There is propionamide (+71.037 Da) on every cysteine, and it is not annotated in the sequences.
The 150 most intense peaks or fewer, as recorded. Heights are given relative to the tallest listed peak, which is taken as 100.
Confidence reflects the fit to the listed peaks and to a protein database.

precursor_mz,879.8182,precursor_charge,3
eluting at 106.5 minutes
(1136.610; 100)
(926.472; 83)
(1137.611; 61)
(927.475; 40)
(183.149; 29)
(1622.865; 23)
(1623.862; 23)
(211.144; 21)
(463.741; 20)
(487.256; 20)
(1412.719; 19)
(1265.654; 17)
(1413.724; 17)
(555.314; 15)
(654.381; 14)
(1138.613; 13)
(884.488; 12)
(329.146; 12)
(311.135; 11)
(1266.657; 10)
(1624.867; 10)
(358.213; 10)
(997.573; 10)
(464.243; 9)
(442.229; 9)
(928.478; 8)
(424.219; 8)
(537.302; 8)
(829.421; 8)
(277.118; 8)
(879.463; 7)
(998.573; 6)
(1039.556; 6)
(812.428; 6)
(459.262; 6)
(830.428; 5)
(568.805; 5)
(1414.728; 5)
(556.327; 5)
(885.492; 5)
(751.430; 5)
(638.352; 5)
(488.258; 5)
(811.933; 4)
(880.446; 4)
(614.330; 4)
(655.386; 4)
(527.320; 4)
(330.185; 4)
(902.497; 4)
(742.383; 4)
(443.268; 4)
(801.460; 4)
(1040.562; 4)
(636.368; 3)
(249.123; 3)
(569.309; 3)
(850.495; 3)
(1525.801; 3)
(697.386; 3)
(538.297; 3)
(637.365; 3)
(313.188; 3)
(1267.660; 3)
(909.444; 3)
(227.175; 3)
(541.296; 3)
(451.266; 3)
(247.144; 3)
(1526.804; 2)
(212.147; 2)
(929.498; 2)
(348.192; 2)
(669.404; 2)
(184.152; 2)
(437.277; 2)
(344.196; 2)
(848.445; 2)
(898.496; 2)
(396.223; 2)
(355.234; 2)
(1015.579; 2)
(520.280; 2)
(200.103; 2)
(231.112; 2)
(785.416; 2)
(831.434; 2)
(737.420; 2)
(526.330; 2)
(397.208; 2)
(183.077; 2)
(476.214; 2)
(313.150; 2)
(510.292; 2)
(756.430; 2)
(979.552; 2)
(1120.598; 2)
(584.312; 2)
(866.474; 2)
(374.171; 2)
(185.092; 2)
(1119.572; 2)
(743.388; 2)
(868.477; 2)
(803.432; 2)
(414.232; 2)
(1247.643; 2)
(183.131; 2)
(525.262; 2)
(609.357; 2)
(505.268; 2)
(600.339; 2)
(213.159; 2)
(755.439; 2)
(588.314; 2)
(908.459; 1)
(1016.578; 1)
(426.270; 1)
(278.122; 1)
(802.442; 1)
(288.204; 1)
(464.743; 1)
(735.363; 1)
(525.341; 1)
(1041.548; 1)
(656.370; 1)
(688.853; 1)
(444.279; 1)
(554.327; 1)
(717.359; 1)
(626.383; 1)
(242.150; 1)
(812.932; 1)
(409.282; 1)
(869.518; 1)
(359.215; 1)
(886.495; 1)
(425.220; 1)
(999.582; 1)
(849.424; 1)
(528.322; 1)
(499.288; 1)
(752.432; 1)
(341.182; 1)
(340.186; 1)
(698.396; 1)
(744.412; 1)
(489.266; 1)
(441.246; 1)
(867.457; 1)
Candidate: EAQLLVFTIPIFEPLPSQYYIR (prob. 99%)
Calculated mass: 2636.4254 Da; From protein: Activating signal cointegrator 1 complex subunit 3 (ASCC3, Q8N3C0); Species: Homo sapiens; Order not shown by the fragments: E1-Q3, F7-T8, I21-R22
Peaks accounted for: 183.077 (b2-H2O), 183.149 (int. IP-CO), 184.152 (int. IP-CO+i), 185.092 (int. PS), 200.103 (int. AQ), 211.144 (int. IP), 212.147 (int. IP+i), 213.159 (int. LV), 227.175 (int. LL), 231.112 (int. FT-H2O), 242.150 (int. QL), 247.144 (int. VF), 249.123 (int. FT), 277.118 (int. FE), 278.122 (int. FE+i), 288.204 (y2), 311.135 (b3-H2O), 313.150 (int. PSQ), 313.188 (int. AQL), 329.146 (b3), 340.186 (int. EPL), 348.192 (int. VFT), 355.234 (int. QLL), 358.213 (int. PIF), 359.215 (int. PIF+i), 374.171 (int. FEP), 414.232 (a4), 424.219 (b4-H2O), 425.220 (b4-H2O+i), 426.270 (int. AQLL), 442.229 (b4), 451.266 (y3), 459.262 (int. FTIP), 463.741 (y7²⁺), 464.243 (y7²⁺+i), 464.743 (y7²⁺+2i), 476.214 (int. PSQY), 487.256 (int. PIFE), 488.258 (int. PIFE+i), 489.266 (int. PIFE+2i), 520.280 (y8²⁺), 527.320 (a5), 528.322 (a5+i), 537.302 (b5-H2O), 555.314 (b5), 568.805 (y9²⁺), 569.309 (y9²⁺+i), 584.312 (int. PIFEP), 614.330 (y4), 626.383 (a6), 636.368 (b6-H2O), 654.381 (b6), 655.386 (b6+i), 742.383 (y5), 743.388 (y5+i), 811.933 (y13²⁺), 812.428 (y13²⁺+i), 812.932 (y13²⁺+2i), 829.421 (y6), 830.428 (y6+i), 831.434 (y6+2i), 868.477 (y14²⁺), 884.488 (b8-H2O), 885.492 (b8-H2O+i), 886.495 (b8-H2O+2i), 902.497 (b8), 908.459 (y7-H2O), 909.444 (y7-NH3), 926.472 (y7), 927.475 (y7+i), 928.478 (y7+2i), 997.573 (b9-H2O), 998.573 (b9-H2O+i), 999.582 (b9-H2O+2i), 1015.579 (b9), 1016.578 (b9+i), 1039.556 (y8), 1040.562 (y8+i), 1136.610 (y9), 1137.611 (y9+i), 1138.613 (y9+2i), 1247.643 (y10-H2O), 1265.654 (y10), 1266.657 (y10+i), 1267.660 (y10+2i), 1412.719 (y11), 1413.724 (y11+i), 1414.728 (y11+2i), 1525.801 (y12), 1526.804 (y12+i), 1622.865 (y13), 1623.862 (y13+i), 1624.867 (y13+2i)

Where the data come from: Source organism: Homo sapiens. Proteins were proteolysed with trypsin. The instrument in this experiment was Q Exactive HF; ions were fragmented by HCD.